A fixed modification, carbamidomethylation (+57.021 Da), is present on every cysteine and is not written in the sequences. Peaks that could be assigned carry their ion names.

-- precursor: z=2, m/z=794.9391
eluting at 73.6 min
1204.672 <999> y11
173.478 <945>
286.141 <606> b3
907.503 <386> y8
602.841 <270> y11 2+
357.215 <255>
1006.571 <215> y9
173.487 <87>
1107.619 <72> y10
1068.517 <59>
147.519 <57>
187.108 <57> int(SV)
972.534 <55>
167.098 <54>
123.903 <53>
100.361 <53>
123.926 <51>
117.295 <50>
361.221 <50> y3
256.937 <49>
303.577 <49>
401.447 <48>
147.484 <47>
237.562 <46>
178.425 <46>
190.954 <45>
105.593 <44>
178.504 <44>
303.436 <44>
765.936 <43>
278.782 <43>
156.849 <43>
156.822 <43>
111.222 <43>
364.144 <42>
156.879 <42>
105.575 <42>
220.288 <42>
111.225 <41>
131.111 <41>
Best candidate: LGDVPTVGNYVISVR, 90%
Mods: none
Chemical formula: C71H117N19O22
Precursor error: +1.0 ppm
Share of listed intensity explained: 50%
Bond coverage: 6 of 14
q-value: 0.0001
Organism: Nitratidesulfovibrio vulgaris
Residues whose order the peaks leave open: L1-D3, G8-I12, S13-R15

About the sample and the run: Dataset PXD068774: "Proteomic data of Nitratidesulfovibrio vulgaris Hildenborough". The sample originates from Nitratidesulfovibrio vulgaris str. Hildenborough. The sample: strain: Hildenborough DSM 644; material: whole cell pellet; treatment: no sulfamethoxazole; dose: 0 µM; medium: hydrogen, acetate, sulfate; time: day 31, late stationary phase; extract: tryptic digest of crude extract. The protease here was trypsin. Mass spectrometer: Orbitrap Fusion. Fragmentation method: HCD.